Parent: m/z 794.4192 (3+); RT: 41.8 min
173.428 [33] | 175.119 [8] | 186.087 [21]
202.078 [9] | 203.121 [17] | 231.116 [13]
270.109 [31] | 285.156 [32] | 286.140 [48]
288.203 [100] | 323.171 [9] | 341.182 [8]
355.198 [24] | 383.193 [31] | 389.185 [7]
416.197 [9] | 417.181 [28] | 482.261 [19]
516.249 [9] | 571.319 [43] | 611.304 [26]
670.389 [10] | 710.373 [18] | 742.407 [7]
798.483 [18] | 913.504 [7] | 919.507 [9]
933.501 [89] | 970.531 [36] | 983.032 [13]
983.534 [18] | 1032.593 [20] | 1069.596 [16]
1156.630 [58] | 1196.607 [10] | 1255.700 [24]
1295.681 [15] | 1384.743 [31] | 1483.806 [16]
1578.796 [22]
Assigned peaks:
y1: 175.119
y2: 288.203
y5: 571.319
y6: 670.389
y7: 798.483
y8: 913.504
y9: 970.531
y10: 1069.596
y11: 1156.630
y12: 1255.700
y13: 1384.743
y14: 1483.806
y14(2+): 742.407
y18(2+): 933.501
y19(2+): 983.032
b3: 286.140
b4: 417.181
b5: 516.249
a4: 389.185
internal-VM-CO: 203.121
internal-VM: 231.116
internal-PGD: 270.109
internal-PGDI: 383.193
internal-PGDIV: 482.261
internal-PGDIVE: 611.304
y19(2+) isotope: 983.534
Best candidate: AN(+0.98)VMVPGDIVEVSVGDKVPADIR
Assignment confidence: about even

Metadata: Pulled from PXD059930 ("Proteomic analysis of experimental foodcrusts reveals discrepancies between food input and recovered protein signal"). The proteins had been digested by trypsin. Mass spectrometer Orbitrap Fusion, fragmentation HCD.